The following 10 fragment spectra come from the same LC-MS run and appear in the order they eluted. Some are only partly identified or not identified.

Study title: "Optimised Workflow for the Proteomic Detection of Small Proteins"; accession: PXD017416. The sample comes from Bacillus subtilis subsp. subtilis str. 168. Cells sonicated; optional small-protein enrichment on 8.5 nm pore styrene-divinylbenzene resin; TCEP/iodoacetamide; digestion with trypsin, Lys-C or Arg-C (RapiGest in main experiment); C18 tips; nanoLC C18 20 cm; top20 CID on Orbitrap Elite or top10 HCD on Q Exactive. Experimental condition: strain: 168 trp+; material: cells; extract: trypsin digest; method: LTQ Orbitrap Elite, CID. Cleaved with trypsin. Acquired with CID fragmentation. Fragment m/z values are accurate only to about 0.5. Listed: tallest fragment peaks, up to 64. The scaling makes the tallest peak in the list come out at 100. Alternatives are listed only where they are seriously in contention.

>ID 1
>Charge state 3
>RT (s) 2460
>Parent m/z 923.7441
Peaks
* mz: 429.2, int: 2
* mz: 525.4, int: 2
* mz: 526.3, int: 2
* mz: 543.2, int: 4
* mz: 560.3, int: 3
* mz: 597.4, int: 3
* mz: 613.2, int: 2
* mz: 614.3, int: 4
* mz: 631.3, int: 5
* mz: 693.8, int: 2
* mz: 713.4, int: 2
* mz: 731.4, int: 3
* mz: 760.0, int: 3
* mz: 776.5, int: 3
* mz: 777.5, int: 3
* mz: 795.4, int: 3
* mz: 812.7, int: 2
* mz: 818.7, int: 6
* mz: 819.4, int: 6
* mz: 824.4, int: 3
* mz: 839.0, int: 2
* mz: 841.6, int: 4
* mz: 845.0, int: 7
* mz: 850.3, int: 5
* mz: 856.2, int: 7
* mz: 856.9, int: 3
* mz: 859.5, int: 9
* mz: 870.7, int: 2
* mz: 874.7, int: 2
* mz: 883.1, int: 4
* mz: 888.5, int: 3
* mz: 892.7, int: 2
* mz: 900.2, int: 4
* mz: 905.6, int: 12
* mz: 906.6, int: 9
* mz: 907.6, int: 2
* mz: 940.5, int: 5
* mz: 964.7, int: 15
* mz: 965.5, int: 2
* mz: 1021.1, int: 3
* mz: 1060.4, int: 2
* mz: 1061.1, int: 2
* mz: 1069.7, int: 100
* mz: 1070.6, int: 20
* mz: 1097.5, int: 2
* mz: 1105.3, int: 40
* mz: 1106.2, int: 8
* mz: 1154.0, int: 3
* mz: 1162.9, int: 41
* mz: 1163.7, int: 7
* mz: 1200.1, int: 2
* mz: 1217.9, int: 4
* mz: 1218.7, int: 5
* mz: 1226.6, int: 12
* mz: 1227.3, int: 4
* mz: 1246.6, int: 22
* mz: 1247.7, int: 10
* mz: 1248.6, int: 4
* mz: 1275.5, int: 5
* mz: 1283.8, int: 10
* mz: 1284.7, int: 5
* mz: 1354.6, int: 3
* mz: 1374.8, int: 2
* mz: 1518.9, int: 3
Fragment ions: 776.5 is y7 | 964.7 is y20++ | 1021.1 is y21++ | 1069.7 is y22++ | 1105.3 is y23++ | 1162.9 is y24++ | 1226.6 is y25++ | 1283.8 is y26++ | 560.3 is b5 | 631.3 is b6 | 841.6 is b8 | 543.2 is b5-NH3 | 613.2 is b6-H2O | 824.4 is b8-NH3
Best match: AMNQDAPIYQGSGGGSAASNDDEEAKGK as its M+1 isotope
Est. probability: 0.90
Protein match: PTS system fructose-specific EIIABC component (fruA, P71012); Location: 265-292; Neutral mass: 2768.210 Da (M+1 peak)

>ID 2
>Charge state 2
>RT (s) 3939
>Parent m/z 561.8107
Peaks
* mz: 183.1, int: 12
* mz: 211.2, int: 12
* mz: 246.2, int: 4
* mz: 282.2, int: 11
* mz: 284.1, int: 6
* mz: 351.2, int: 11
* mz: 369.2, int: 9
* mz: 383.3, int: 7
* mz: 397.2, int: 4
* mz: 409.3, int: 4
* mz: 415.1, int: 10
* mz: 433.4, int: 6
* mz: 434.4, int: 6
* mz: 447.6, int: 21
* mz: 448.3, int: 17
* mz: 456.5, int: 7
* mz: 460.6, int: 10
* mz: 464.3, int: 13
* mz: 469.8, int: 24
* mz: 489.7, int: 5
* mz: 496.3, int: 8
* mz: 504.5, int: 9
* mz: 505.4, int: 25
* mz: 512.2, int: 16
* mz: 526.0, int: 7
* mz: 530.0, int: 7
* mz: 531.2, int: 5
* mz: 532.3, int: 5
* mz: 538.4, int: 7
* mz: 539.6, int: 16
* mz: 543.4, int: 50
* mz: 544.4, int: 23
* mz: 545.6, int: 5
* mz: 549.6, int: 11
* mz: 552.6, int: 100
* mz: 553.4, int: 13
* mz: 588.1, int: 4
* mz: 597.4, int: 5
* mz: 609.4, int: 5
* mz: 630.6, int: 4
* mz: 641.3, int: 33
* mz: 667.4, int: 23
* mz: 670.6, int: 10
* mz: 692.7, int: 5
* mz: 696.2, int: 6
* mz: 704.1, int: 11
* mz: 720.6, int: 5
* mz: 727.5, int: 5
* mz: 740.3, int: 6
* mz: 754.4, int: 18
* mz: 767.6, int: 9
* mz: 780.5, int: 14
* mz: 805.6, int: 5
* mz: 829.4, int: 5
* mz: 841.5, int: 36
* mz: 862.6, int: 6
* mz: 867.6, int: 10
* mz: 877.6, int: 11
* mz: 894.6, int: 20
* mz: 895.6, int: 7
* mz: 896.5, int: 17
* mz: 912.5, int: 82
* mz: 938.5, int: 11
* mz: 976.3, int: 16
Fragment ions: 246.2 is y2 | 383.3 is y3 | 512.2 is y4 | 641.3 is y5 | 754.4 is y6 | 841.5 is y7 | 912.5 is y8 | 211.2 is b2 | 282.2 is b3 | 369.2 is b4 | 740.3 is b7 | 351.2 is b4-H2O | 464.3 is b5-H2O | 183.1 is a2 | 552.6 is precursor-H2O++
Best match: [Delta:H(2)C(2)]-LAASLEEHVK
Est. probability: 0.35
Neutral mass: 1121.607 Da

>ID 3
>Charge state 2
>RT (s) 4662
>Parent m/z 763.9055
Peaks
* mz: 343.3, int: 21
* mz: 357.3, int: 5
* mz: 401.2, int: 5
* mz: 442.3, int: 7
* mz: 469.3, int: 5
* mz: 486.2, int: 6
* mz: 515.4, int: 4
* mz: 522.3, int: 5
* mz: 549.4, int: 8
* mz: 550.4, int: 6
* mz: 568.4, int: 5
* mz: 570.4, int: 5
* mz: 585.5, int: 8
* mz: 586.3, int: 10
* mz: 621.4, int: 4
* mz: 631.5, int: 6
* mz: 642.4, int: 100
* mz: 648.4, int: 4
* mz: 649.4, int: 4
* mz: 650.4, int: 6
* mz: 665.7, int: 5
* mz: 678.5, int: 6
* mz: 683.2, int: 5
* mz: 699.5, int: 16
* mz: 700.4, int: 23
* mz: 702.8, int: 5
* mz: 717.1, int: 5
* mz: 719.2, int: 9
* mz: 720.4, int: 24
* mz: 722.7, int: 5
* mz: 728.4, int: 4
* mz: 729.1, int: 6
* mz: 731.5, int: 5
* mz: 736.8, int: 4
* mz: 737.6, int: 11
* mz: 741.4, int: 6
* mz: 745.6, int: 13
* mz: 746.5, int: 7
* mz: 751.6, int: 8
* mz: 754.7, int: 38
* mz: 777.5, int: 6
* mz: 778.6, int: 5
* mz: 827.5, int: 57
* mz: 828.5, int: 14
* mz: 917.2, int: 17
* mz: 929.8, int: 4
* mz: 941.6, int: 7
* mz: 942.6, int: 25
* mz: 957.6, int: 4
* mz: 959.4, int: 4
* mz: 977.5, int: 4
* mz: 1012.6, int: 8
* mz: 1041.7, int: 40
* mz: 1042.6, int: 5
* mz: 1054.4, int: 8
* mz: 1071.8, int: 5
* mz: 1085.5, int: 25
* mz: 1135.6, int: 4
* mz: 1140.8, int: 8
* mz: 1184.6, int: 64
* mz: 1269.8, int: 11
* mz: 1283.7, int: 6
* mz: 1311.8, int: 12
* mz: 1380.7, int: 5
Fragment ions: 343.3 is y3 | 442.3 is y4 | 570.4 is y6 | 941.6 is y9 | 1012.6 is y10 | 1140.8 is y11 | 1269.8 is y12 | 515.4 is b4 | 586.3 is b5 | 957.6 is b8 | 1085.5 is b10 | 1184.6 is b11 | 1380.7 is b13 | 568.4 is b5-H2O | 699.5 is b6 or y7 | 754.7 is precursor-H2O++
Best match: [Carbamidomethyl]-TVEQAIEEGAVPVK
Est. probability: 0.70
Neutral mass: 1525.796 Da

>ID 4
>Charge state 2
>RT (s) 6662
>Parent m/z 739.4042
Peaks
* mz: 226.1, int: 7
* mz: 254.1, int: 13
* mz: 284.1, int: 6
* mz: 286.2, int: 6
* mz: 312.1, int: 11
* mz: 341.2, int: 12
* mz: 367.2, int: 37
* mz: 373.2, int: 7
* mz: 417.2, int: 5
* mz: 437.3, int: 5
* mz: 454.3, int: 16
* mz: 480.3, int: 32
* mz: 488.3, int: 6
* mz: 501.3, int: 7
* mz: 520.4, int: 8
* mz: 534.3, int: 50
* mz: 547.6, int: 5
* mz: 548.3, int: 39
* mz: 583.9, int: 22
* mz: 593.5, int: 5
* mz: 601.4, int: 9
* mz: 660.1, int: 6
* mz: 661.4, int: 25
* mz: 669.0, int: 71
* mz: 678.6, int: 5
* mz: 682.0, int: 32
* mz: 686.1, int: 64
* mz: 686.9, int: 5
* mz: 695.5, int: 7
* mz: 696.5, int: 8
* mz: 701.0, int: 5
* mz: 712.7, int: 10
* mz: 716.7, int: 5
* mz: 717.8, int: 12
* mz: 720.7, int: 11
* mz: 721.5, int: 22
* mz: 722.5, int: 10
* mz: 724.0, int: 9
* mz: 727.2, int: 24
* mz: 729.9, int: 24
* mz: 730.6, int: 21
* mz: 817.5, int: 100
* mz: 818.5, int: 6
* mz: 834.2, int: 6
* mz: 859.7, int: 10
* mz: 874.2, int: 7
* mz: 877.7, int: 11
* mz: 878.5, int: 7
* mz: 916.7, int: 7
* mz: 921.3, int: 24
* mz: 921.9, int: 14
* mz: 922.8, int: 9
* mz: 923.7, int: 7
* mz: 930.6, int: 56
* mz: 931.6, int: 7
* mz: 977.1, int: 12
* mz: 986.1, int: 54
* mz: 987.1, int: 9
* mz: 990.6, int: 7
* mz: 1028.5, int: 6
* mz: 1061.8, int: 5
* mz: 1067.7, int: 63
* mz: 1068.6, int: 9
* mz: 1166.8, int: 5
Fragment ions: 417.2 is y3 | 488.3 is y4 | 601.4 is y5 | 817.5 is y7 | 930.6 is y8 | 1067.7 is y9 | 534.3 is y9++ | 1166.8 is y10 | 583.9 is y10++ | 669.0 is y12++ | 312.1 is b3 | 548.3 is b5 | 661.4 is b6 | 990.6 is b9 | 286.2 is y2-H2O | 520.4 is a5 | 818.5 is y7 M+1 | 931.6 is y8 M+1 | 1068.6 is y9 M+1
Best match: [Delta:H(2)C(2)]-DGLVHISELALER
Est. probability: 0.65
Neutral mass: 1476.794 Da

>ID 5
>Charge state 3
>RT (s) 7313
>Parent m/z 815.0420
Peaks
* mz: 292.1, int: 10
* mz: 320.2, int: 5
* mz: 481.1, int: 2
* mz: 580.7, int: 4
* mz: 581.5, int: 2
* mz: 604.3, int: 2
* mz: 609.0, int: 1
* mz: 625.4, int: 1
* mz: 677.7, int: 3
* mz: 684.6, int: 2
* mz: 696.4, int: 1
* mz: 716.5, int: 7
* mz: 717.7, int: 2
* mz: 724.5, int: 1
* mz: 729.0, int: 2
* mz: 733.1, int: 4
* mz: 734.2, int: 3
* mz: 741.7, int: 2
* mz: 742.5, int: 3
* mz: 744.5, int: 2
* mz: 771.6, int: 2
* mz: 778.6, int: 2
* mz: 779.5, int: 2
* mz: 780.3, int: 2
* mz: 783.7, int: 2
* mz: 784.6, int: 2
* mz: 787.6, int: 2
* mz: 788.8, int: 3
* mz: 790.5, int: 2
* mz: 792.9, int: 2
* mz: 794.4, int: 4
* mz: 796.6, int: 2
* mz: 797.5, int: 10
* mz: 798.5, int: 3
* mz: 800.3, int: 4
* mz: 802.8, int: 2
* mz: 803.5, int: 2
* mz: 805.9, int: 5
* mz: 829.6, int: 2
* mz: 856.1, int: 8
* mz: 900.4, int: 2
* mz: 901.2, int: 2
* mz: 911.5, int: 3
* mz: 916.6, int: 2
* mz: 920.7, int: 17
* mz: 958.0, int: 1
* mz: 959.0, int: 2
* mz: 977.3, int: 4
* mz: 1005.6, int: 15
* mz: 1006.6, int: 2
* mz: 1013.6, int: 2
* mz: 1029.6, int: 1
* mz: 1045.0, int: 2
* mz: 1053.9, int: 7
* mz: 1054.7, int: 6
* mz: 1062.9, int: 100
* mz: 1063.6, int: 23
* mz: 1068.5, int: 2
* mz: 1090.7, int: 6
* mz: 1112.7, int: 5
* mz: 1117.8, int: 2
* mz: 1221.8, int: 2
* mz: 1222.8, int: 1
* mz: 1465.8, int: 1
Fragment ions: 916.6 is y8 | 1221.8 is y11 | 920.7 is y17++ | 977.3 is y18++ | 1005.6 is y19++ | 1062.9 is y20++ | 320.2 is b2 | 911.5 is y17-H2O++ | 292.1 is a2 | 1222.8 is y11 M+1
Best match: [Carbamidomethyl]-YVNGLESSAEDMSSSLFDAHVK
Est. probability: 0.70
Neutral mass: 2442.104 Da

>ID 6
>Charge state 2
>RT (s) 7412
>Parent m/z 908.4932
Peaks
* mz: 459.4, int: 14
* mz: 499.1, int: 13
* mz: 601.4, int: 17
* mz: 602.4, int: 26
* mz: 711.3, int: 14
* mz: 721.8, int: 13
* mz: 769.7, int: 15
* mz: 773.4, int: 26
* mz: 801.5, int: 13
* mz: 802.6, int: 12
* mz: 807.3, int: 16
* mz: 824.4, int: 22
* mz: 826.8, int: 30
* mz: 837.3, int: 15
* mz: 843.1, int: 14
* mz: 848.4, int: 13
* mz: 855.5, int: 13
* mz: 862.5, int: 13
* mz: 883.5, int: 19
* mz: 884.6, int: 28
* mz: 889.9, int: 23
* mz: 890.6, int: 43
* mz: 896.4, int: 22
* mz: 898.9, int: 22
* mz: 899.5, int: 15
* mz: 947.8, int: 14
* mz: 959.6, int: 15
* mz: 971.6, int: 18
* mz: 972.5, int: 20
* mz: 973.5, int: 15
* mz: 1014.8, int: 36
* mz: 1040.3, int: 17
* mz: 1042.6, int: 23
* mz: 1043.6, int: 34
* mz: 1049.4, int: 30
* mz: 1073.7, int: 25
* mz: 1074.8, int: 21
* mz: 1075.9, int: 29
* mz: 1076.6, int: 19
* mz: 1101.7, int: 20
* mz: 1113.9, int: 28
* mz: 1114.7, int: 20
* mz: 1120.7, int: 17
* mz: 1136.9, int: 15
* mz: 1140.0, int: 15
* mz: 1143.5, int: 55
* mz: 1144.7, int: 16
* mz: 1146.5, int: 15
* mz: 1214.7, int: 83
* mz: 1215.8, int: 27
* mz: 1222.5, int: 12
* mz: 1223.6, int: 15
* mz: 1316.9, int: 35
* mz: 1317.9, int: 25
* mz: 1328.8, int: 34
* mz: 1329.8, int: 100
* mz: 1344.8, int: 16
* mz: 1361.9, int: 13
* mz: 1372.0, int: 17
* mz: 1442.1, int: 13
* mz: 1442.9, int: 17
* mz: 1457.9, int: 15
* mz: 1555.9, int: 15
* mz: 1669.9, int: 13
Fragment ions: 601.4 is y5 | 773.4 is y7 | 1014.8 is y9 | 1143.5 is y10 | 1214.7 is y11 | 1329.8 is y12 | 1442.9 is y13 | 1555.9 is y14 | 826.8 is y15++ | 602.4 is b5 | 1043.6 is b9 | 1344.8 is b12 | 1457.9 is b13 | 1669.9 is b15 | 883.5 is y8-H2O | 884.6 is y8-NH3 | 459.4 is a4 | 899.5 is precursor-H2O++ | 1144.7 is y10 M+1
Best match: YPLLN[Deamidated]AEIQGDELIVK
Est. probability: 0.98
Precursor mass error: +2.9 ppm; Protein match: Dihydrolipoyllysine-residue succinyltransferase component of 2-oxoglutarate dehydrogenase complex (odhB, P16263); Location: 260-275; Neutral mass: 1814.972 Da

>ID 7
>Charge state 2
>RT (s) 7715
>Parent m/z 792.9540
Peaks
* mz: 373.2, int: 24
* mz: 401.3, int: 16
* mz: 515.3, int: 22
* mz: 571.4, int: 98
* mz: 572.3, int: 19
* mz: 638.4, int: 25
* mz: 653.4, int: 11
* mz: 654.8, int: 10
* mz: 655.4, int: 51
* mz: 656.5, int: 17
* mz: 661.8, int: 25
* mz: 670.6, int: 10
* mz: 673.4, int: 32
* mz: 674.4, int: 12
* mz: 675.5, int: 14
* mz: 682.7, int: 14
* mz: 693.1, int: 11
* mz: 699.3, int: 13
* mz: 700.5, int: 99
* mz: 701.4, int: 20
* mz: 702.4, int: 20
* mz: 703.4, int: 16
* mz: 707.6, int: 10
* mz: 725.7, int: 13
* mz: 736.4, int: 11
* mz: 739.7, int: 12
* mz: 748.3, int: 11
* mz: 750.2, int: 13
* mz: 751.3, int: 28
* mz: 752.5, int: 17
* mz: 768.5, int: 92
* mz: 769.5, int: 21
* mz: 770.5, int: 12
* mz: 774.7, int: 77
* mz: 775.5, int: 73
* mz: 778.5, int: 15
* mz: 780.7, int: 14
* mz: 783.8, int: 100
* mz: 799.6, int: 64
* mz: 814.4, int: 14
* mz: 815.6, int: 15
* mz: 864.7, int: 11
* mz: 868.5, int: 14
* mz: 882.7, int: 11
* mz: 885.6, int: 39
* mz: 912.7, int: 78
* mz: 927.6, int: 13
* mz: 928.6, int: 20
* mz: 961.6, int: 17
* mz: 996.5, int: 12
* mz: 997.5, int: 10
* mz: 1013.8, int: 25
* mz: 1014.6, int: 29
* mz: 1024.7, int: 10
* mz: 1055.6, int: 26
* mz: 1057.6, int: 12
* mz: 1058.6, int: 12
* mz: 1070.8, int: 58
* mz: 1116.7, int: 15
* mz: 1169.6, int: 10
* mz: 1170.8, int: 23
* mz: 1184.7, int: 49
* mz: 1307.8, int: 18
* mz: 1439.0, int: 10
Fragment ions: none
Best match: no peptide assigned
Neutral mass: 1583.893 Da

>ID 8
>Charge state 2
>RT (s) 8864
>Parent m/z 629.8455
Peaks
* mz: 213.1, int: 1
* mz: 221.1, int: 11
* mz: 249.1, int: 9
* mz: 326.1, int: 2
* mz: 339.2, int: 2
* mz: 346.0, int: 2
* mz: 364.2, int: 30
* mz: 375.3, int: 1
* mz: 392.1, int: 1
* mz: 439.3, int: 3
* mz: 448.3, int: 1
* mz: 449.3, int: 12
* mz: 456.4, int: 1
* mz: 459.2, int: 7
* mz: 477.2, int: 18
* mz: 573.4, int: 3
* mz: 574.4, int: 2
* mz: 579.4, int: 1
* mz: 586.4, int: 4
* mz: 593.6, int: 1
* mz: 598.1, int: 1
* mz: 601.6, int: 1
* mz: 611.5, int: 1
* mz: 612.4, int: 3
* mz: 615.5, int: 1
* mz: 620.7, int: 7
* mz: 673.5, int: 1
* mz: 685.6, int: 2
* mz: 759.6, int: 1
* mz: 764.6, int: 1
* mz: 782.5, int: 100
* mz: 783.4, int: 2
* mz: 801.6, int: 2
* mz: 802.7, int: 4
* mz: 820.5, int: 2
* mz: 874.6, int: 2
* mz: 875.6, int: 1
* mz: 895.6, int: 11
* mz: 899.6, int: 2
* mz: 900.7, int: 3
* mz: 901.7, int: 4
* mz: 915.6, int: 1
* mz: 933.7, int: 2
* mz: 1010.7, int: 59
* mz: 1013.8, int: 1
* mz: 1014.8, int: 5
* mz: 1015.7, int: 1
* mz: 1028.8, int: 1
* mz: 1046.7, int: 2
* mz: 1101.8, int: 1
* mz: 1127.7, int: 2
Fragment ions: 213.1 is y2 | 326.1 is y3 | 439.3 is y4 | 586.4 is y5 | 782.5 is y7 | 895.6 is y8 | 1010.7 is y9 | 249.1 is b2 | 364.2 is b3 | 477.2 is b4 | 574.4 is b5 | 820.5 is b7 | 1046.7 is b9 | 459.2 is b4-H2O | 221.1 is a2 | 449.3 is a4 | 783.4 is y7 M+1
Best match: TFDLPVFLLGH
Est. probability: 0.99
Precursor mass error: +0.5 ppm; Protein match: Phospholipase YtpA (ytpA, O34705); Location: 77-87; Neutral mass: 1257.676 Da

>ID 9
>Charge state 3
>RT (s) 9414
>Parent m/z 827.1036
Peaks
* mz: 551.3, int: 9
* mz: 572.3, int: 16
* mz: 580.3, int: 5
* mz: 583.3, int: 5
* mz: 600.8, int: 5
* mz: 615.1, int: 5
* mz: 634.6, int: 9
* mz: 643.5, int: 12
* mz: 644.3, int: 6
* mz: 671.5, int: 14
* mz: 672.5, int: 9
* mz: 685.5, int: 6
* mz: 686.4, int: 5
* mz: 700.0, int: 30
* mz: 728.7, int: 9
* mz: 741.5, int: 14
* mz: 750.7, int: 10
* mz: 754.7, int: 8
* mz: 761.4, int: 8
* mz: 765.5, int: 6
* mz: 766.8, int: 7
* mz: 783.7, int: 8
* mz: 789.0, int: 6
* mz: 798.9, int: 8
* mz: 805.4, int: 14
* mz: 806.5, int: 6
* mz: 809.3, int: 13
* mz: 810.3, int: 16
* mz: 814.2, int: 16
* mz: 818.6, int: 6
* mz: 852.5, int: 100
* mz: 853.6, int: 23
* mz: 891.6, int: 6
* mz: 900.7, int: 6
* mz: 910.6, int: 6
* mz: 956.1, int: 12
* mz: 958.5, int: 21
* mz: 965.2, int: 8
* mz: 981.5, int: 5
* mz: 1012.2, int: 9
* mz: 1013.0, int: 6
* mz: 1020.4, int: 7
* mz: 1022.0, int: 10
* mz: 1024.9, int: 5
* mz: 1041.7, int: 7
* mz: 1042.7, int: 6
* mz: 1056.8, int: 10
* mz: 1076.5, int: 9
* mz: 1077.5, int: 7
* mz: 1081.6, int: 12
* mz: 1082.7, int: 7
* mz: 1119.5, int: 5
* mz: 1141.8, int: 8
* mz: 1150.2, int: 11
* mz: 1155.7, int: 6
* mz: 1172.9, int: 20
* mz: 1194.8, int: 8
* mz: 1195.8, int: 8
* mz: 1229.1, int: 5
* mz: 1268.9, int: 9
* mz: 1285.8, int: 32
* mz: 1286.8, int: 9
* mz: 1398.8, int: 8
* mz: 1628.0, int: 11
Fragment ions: 551.3 is y4 | 852.5 is y7 | 1081.6 is y9 | 1194.8 is y10 | 572.3 is b6 | 685.5 is b7 | 1041.7 is b10 | 1285.8 is b12 | 643.5 is b12++ | 1398.8 is b13 | 700.0 is b13++ | 750.7 is b14++ | 1628.0 is b15 | 891.6 is b17++ | 965.2 is b18++ | 1022.0 is b19++ | 910.6 is b9-H2O | 634.6 is b12-H2O++ | 741.5 is b14-H2O++ | 805.4 is b15-H2O++ | 956.1 is b18-H2O++ | 1076.5 is b20-H2O++ | 853.6 is y7 M+1 | 1082.7 is y9 M+1 | 1286.8 is b12 M+1
Best match: GLSSNILNELMILTQPGFLQQY
Est. probability: 0.90
Precursor mass error: +2.5 ppm; Protein match: Protein-arginine kinase (mcsB, P37570); Location: 306-327; Neutral mass: 2478.289 Da

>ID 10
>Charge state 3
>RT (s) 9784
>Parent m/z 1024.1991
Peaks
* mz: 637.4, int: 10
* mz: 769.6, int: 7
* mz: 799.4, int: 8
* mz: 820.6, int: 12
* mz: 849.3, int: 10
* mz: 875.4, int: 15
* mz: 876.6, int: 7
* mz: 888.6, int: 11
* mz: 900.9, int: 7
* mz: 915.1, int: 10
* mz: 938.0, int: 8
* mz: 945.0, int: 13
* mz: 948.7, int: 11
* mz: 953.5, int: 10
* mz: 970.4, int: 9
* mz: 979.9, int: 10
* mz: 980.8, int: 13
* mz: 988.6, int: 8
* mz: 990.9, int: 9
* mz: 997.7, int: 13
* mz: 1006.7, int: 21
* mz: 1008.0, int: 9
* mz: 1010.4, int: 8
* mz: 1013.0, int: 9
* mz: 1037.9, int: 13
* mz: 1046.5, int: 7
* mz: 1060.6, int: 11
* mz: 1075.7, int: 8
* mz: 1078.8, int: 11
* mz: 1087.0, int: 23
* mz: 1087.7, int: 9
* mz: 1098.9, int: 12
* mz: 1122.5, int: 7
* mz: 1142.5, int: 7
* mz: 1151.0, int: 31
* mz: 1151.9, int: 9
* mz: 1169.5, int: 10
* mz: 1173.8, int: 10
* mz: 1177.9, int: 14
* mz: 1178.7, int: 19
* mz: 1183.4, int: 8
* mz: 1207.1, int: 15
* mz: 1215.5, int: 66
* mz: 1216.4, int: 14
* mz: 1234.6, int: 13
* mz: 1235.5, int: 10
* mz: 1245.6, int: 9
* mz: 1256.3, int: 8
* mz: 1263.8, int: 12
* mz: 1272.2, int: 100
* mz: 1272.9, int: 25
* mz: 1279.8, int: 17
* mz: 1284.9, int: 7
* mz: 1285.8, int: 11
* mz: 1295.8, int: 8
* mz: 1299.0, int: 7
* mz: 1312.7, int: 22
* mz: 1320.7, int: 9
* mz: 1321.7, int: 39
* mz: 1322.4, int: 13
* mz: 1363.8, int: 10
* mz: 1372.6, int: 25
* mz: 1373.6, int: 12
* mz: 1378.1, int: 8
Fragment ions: 875.4 is y7 | 1075.7 is y9 | 888.6 is y15++ | 945.0 is y16++ | 980.8 is y17++ | 1037.9 is y18++ | 1087.0 is y19++ | 1151.0 is y20++ | 1215.5 is y21++ | 1272.2 is y22++ | 1321.7 is y23++ | 1378.1 is y24++ | 1295.8 is b12 | 1098.9 is b20++ | 876.6 is y7 M+1
Best match: EADIVIEQVNAIEN[Deamidated]ELTITVDEENKLK
Est. probability: 0.60
Also possible: EADIVIEQVNAIENELTITVDEEN[Deamidated]KLK - 0.10; EADIVIEQVN[Deamidated]AIENELTITVDEENKLK - 0.10
Localization is not certain.
Neutral mass: 3069.575 Da